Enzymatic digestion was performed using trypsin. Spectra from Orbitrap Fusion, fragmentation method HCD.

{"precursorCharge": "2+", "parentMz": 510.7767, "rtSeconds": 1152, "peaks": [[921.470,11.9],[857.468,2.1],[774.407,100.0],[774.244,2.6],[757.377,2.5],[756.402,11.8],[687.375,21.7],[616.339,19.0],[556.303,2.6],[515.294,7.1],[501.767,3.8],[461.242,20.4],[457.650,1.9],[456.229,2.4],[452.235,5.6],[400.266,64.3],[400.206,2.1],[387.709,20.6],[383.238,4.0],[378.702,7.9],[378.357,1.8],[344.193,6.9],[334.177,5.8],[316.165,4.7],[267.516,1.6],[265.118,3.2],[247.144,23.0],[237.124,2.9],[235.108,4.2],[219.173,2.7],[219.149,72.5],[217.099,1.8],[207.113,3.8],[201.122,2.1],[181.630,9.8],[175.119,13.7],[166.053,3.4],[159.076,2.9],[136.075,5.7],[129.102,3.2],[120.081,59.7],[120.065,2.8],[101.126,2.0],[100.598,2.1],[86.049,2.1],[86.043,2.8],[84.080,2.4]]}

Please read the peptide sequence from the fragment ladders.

Precursor at m/z 510.7767 and 2+, hence neutral mass 1019.539 Da.

y series, C-terminal residue first, counted from water plus a proton (19.018):
y1 175.119: +156.101 = R
y3 400.266: +225.147 = a gap that may be K + P (this step gives no order)
y4 515.294: +115.028 = D
y5 616.339: +101.045 = T
y6 687.375: +71.036 = A
y7 774.407: +87.032 = S
y8 921.470: +147.063 = F
The whole peptide (MH+) lies 99.08 above the last y ion, matching V

The b-ion series, read from the N-terminus, with a start of 1.007 (one proton):
b2 247.144: +246.137 = a gap that may be F + V (this step gives no order)
b3 334.177: +87.033 = S

Combined: VFSATD[gap 225.147]R. These steps give only the mass of each gap.

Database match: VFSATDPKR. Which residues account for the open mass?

PK accounts for the 225.147 gap (calc. 225.148).
Whole peptide: calculated 1019.540 Da, measured 1019.539.

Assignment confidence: 99%
Ions assigned: 774.407 y7, 219.149 a2, 400.266 y3, 120.081 imm(F), 247.144 b2, 687.375 y6, 387.709 y7^2, 461.242 y8^2, 616.339 y5, 175.119 y1, 921.470 y8, 756.402 y7-H2O, 378.702 y7-H2O^2, 515.294 y4, 344.193 y6^2, 334.177 b3, 452.235 y8-H2O^2, 316.165 b3-H2O, 235.108 internal FS, 383.238 y3-NH3, 207.113 internal FS-CO, 501.767 p-H2O^2, 159.076 internal SA, 757.377 y7-NH3, 84.080 imm(K-NH3), 217.099 internal FS-H2O